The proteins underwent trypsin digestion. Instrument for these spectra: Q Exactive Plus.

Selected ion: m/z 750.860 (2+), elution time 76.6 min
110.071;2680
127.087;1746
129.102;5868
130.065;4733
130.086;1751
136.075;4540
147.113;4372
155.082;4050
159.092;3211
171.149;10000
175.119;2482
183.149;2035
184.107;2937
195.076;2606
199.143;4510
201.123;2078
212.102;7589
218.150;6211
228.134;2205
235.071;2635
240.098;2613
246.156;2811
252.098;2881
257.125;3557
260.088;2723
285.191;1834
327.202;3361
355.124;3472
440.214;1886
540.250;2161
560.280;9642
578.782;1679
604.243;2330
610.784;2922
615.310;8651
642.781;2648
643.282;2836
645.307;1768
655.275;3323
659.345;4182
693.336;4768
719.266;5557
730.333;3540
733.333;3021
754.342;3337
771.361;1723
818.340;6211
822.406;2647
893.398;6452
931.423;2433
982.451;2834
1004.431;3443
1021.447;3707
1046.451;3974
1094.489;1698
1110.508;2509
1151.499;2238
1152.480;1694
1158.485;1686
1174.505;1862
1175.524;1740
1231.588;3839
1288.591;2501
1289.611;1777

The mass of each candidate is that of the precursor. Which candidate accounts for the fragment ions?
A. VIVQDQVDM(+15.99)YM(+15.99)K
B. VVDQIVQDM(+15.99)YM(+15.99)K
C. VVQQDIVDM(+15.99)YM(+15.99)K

Candidate C.

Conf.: very strong, 98%
Ion assignments:
mz,ion
129.10,y1-H2O
130.09,y1-NH3
136.08,imm. Y
147.11,y1
171.15,a2
199.14,b2
327.20,b3
540.25,y4-CH4SO
604.24,y4
642.78,y10-H2O^2
643.28,y10-NH3^2
655.28,y5-CH4SO
719.27,y5
754.34,y6-CH4SO
818.34,y6
931.42,y7
982.45,y8-CH4SO
1046.45,y8
1110.51,y9-CH4SO
1174.51,y9
Further peaks fit a co-eluting peptide: NPGPLQYDGPGADAK/2 at m/z 750.36, with b2 212.10, y2 218.15, y7 615.31, y8 730.33, y9 893.40, y12 1231.59